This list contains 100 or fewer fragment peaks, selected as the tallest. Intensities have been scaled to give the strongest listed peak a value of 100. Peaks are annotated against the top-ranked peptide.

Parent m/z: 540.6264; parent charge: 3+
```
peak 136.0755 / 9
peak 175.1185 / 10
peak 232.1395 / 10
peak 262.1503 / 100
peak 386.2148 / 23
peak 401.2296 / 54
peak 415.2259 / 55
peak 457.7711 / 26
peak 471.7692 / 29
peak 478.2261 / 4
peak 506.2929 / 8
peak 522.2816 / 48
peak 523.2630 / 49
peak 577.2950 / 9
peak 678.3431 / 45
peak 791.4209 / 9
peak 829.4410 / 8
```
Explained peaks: y1 +R at 175.1185, y2 +S at 262.1503, y4 +TD at 478.2261, y5 +V at 577.2950, y6 +T at 678.3431, y7 +L at 791.4209, b6 at 829.4410, b6++ at 415.2259, b7++ +L at 471.7692, int RPF at 401.2296, imm(Y) at 136.0755
Candidate: KRPFYHLTVTDSR
Reliability: confident, 99%
Mods: none | Chemical formula: C73H114N22O20 | Monoisotopic mass: 1618.8580 Da | Precursor error: -0.4 ppm | Share of listed intensity explained: 67% | Cleavages seen: 6 of 12 | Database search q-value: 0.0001 | Protein: Small ribosomal subunit protein bS16 (rpsP, A0A2Z4RIU5) | Position in protein: 13-25 | Species: Pseudomonas putida | Neutral mass: 1618.857 Da

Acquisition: Organism of origin: Pseudomonas putida KT2440. Recorded for this sample: strain: PaW85 (KT2440 isogenic); material: whole cells; genotype: truA deletion; medium: M9 glucose + casamino acids; time: mid-log phase. The enzyme used for digestion was trypsin. The instrument was LTQ Orbitrap XL.